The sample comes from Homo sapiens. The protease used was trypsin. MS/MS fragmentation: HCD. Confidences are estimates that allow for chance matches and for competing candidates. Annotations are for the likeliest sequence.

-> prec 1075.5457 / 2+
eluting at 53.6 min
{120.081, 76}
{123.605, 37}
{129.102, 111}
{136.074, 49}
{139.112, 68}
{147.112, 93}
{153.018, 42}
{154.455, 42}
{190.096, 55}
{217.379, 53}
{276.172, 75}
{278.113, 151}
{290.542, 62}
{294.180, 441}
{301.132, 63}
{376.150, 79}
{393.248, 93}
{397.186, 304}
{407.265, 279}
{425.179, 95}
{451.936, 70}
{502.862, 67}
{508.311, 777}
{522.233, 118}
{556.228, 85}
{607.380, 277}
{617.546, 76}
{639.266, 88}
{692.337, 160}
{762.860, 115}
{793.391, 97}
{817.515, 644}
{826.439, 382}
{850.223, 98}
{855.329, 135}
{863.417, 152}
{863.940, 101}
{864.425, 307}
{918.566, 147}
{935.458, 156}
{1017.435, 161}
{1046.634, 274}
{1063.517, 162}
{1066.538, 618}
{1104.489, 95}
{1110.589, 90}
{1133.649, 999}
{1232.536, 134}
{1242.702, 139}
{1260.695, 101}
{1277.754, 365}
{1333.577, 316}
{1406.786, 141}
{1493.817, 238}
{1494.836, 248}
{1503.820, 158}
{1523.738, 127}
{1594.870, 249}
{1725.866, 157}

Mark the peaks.
y1 147.112, y2 294.180, y3 407.265, y4 508.311, y5 607.380, y7 817.515, y8 918.566, y9 1046.634, y10 1133.649, b3 278.113, b4 425.179, b9 1017.435, b11 1232.536, b12 1333.577, y1-H2O 129.102, y2-H2O 276.172, b16-H2O^2+ 863.417, a4 397.186, precursor-H2O^2+ 1066.538, Imm-F 120.081, Imm-Y 136.074

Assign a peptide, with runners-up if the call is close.
#1 YGGFM(+15.99)TSEKSQTPLVTLFK - confident, 99%

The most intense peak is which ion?
That's y10 at m/z 1133.649, in other words the last 10 residues (SQTPLVTLFK), charge 1+.

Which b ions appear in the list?
b3, b4, b9, b11 and b12.

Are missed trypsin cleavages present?
Yes, 1: after K9.

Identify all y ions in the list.
y1, y2, y3, y4, y5, y7, y8, y9 and y10.